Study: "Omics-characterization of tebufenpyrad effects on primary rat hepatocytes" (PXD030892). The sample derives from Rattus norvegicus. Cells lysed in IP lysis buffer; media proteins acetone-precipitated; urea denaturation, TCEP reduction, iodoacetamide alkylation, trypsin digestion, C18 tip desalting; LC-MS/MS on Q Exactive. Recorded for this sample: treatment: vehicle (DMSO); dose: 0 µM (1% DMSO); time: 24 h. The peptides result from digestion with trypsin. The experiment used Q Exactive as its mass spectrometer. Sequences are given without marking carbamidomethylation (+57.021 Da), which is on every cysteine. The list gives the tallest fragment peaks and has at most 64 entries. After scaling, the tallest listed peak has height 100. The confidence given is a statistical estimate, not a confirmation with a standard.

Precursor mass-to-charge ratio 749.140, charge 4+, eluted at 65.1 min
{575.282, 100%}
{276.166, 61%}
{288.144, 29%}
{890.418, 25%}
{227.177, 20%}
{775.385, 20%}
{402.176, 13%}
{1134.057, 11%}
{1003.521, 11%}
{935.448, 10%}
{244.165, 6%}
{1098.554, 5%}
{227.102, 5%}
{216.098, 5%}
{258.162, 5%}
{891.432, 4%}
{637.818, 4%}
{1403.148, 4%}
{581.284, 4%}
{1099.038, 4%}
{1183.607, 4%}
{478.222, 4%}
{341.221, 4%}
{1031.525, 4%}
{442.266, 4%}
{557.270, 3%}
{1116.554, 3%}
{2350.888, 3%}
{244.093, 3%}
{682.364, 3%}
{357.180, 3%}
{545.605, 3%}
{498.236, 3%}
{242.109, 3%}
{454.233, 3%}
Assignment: LINTWVAENTNHKINELLDSLPSDTR 0.90
Matched intensity: 82%; Bonds covered: 12 of 25; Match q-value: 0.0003; Taxon: Rattus norvegicus; Order not shown by the fragments: E8-L17, S20-L21, S23-D24, T25-R26
Fragment assignments:
{575.282, 100%} <y5>
{276.166, 61%} <y2>
{288.144, 29%} <y5²⁺>
{890.418, 25%} <y8>
{227.177, 20%} <b2>
{775.385, 20%} <y7>
{402.176, 13%} <int. NTW>
{1134.057, 11%} <y20²⁺>
{1003.521, 11%} <y9>
{935.448, 10%} <none>
{244.165, 6%} <none>
{1098.554, 5%} <y19²⁺>
{227.102, 5%} <none>
{216.098, 5%} <int. NT>
{258.162, 5%} <none>
{891.432, 4%} <none>
{637.818, 4%} <none>
{1403.148, 4%} <none>
{581.284, 4%} <none>
{1099.038, 4%} <none>
{1183.607, 4%} <y21²⁺>
{478.222, 4%} <y4>
{341.221, 4%} <b3>
{1031.525, 4%} <none>
{442.266, 4%} <b4>
{557.270, 3%} <y5-H2O>
{1116.554, 3%} <none>
{2350.888, 3%} <none>
{244.093, 3%} <int. EN>
{682.364, 3%} <none>
{357.180, 3%} <int. INE>
{545.605, 3%} <none>
{498.236, 3%} <none>
{242.109, 3%} <none>
{454.233, 3%} <none>